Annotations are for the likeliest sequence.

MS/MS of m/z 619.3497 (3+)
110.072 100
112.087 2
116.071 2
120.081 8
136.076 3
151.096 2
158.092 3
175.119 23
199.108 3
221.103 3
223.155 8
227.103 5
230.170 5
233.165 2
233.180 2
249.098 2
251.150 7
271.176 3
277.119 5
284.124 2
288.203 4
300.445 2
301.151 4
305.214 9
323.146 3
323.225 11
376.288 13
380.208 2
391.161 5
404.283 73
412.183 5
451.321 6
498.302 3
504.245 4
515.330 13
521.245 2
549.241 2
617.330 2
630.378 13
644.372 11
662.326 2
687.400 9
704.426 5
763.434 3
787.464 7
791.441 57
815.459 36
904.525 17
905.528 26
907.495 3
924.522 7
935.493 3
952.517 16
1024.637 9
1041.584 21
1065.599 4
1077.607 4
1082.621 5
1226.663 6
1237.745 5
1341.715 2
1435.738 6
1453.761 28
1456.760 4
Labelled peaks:
y1 +R: 175.119
y2 +L: 288.203
y4 +NL: 515.330
y5 +E: 644.372
y6 +F: 791.441
y7 +L: 904.525
y8 +H: 1041.584
y10 +GQ: 1226.663
b1 +[+304.2071]-V: 404.283
b3 +PE: 630.378
b4 +G: 687.400
b5 +Q: 815.459
b6 +H: 952.517
b7 +L: 1065.599
b9 +FE: 1341.715
y1-NH3: 158.092
y2-NH3: 271.176
y4-NH3: 498.302
y12-NH3: 1435.738
b6-NH3: 935.493
a1: 376.288
a5: 787.464
a6: 924.522
int PE-CO: 199.108
int HL-CO: 223.155
int PE: 227.103
int HL: 251.150
int FE: 277.119
int PEG: 284.124
int GQH: 323.146
int FEN: 391.161
int PEGQ: 412.183
int LFEN: 504.245
int PEGQH: 549.241
int PEGQHL: 662.326
Imm-H: 110.072
Imm-R-NH3: 112.087
Imm-F: 120.081
cleaved tag: 305.214
Candidate peptides:
1) [+304.2071]-VPEGQHLFENLLR - 99%
Mods: a TMTpro tag on the N-terminus
Theoretical neutral mass: 1855.0277 Da
Bond coverage: 10 of 12
Taxon: Homo sapiens
Observed mass: 1855.027 Da
Order not fixed by the main ion series: P2-E3, N10-L11

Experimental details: The sample comes from Homo sapiens. The proteins were cleaved with trypsin. Recorded on Q Exactive HF-X. Charge deconvolution was applied to those fragments whose charge was readable.